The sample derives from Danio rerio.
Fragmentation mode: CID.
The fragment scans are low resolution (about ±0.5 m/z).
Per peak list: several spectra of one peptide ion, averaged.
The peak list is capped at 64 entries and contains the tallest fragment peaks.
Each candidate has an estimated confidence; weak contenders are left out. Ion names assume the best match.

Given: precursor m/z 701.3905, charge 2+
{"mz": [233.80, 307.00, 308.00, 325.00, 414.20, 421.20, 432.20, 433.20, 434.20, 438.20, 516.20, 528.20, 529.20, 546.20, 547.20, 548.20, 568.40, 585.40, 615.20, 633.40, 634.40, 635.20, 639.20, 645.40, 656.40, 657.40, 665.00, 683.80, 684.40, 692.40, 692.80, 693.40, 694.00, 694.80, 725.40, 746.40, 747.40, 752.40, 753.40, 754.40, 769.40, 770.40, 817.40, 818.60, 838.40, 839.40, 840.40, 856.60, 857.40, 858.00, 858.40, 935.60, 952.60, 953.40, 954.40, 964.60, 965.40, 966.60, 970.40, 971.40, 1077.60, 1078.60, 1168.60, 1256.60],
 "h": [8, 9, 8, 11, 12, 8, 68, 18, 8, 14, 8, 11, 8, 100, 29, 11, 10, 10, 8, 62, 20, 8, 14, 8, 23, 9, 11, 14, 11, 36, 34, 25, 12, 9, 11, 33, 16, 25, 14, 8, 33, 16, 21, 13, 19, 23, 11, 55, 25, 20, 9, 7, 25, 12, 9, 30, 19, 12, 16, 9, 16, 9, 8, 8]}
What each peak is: y4 = 432.20 | y5 +N = 546.20 | y6 +S = 633.40 | y7 +L = 746.40 | y8 +A = 817.40 | y9 +F = 964.60 | y10 +I = 1077.60 | b3 +NPI = 325.00 | b4 +I = 438.20 | b5 +F = 585.40 | b6 +A = 656.40 | b7 +L = 769.40 | b8 +S = 856.60 | b9 +N = 970.40 | b11 +PT = 1168.60 | y4-H2O = 414.20 | y5-H2O = 528.20 | y6-H2O = 615.20 | b4-NH3 = 421.20 | b5-NH3 = 568.40 | b7-NH3 = 752.40 | b8-H2O = 838.40 | b8-NH3 = 839.40 | b9-H2O = 952.60 | prec-H2O++ = 692.40 | y4 isotope = 433.20 | y5 isotope = 547.20 | y6 isotope = 634.40 | b6 isotope = 657.40 | y7 isotope = 747.40 | b7-NH3 isotope = 753.40 | b7 isotope = 770.40 | y8 isotope = 818.60 | b8-NH3 isotope = 840.40 | b8 isotope = 857.40 | b9-H2O isotope = 953.40 | y9 isotope = 965.40 | b9 isotope = 971.40 | y10 isotope = 1078.60
Best match: NPIIFALSNPTSK
Assignment confidence: 99%
Not ruled out: none close
PTMs: none | Calculated mass: 1400.7664 Da | Explained intensity: 76% | Bond coverage: 8 of 12 | Residues the ladder does not order: N1-I3, P10-T11, S12-K13